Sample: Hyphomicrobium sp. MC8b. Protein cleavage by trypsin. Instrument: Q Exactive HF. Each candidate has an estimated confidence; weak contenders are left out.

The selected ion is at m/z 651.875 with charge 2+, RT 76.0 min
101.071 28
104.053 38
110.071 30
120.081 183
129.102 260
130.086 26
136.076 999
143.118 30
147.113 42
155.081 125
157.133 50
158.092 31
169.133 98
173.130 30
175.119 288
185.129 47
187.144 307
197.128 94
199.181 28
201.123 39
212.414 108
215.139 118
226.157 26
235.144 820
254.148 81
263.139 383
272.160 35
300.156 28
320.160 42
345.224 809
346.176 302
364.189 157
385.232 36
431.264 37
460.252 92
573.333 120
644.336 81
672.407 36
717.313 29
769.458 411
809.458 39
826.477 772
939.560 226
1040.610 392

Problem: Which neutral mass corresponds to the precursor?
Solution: Computed: 1301.735 Da. Method: (m/z − 1.00728) × 2.

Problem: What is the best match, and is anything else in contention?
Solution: YVTIGPLVDGLR
Confidence in the match: 0.98
Other possibilities: n/a

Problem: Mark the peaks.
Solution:
136.076,imm(Y)
155.081,GP internal
158.092,y1-NH3
173.130,VT-CO internal
175.119,y1
187.144,TI-CO internal
197.128,TI-H2O internal
201.123,VT internal
215.139,TI internal
235.144,a2
254.148,TIG-H2O internal
263.139,b2
272.160,TIG internal
345.224,y3
346.176,b3-H2O
364.189,b3
385.232,y7++
460.252,y4
672.407,y6
769.458,y7
809.458,y8-NH3
826.477,y8
939.560,y9
1040.610,y10

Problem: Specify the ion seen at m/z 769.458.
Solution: You are looking at y7 at m/z 769.458, which corresponds to the last 7 residues (PLVDGLR), charge 1+.

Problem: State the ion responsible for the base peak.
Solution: The peak at m/z 136.076 is assigned to imm(Y), which represents the immonium ion of tyrosine.

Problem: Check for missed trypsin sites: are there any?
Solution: No.